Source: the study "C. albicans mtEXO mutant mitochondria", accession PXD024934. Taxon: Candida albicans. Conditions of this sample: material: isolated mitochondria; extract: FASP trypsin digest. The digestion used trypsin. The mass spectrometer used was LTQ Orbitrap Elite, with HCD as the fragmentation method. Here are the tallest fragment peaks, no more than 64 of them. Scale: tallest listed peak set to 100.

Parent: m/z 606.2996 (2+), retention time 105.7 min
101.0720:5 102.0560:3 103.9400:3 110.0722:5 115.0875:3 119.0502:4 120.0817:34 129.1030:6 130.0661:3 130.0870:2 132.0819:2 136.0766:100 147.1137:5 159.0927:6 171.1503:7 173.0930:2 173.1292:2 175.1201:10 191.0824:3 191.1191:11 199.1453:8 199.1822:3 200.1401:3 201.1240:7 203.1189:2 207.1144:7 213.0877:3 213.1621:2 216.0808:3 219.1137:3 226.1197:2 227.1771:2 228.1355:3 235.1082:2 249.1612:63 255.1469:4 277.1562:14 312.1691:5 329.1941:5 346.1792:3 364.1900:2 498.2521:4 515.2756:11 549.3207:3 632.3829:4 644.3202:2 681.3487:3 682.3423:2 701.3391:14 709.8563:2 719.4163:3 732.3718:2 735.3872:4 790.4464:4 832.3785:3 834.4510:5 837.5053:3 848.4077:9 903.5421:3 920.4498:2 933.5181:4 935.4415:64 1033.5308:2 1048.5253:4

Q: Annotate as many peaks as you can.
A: {"102.06": "imm(E)", "120.08": "imm(F)", "136.08": "imm(Y)", "159.09": "imm(W)", "173.13": "int. IS-CO", "175.12": "y1", "201.12": "int. IS", "207.11": "int. SF-CO", "235.11": "int. SF", "249.16": "a2", "255.15": "y2-NH3", "277.16": "b2", "312.17": "y3-NH3", "329.19": "y3", "346.18": "b3-H2O", "364.19": "b3", "498.25": "y4-NH3", "515.28": "y4", "644.32": "y5", "701.34": "y6", "848.41": "y7", "935.44": "y8", "1048.53": "y9"}

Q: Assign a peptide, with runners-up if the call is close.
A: YISFGEWGPR 0.99

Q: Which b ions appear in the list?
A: b2 and b3.